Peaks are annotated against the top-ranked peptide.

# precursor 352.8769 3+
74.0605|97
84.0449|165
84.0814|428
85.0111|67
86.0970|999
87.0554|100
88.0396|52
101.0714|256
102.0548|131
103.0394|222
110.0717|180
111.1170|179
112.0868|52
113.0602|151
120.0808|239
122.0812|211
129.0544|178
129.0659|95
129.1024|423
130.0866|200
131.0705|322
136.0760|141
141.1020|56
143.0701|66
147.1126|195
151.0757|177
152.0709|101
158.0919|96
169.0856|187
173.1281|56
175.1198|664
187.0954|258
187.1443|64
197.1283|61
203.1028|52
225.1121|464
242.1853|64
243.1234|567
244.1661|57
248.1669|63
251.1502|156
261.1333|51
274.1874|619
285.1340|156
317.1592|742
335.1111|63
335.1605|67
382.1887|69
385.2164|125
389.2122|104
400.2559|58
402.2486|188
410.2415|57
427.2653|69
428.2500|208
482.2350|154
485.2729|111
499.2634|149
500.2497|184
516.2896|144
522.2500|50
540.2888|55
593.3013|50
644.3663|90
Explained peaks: 175.1198 [y1]; 274.1874 [y2]; 402.2486 [y3]; 516.2896 [y4]; 242.1853 [b2]; 428.2500 [b4]; 158.0919 [y1-NH3]; 385.2164 [y3-NH3]; 499.2634 [y4-NH3]; 141.1020 [b3-H2O++]; 410.2415 [b4-H2O]; 400.2559 [a4]; 84.0449 [imm E-H2O]; 84.0814 [imm K-NH3]; 86.0970 [imm L/I]; 87.0554 [imm N]; 101.0714 [imm Q]; 102.0548 [imm E]; 112.0868 [imm R-NH3]
Match: KLGEINQVR 0.99
Modified residues: none
Protein's organism: Saccharomyces cerevisiae
Measured neutral mass: 1055.609 Da

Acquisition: Species listed for the study: Chlamydomonas reinhardtii and Saccharomyces cerevisiae. The sample: material: cell lysate; medium: full medium with 2% glucose; extract: GFP-Trap co-immunoprecipitation, on-bead tryptic digest. Enzyme: trypsin. Run on Q Exactive HF. Processing: isotope clusters collapsed and converted to charge 1; other peaks left as measured.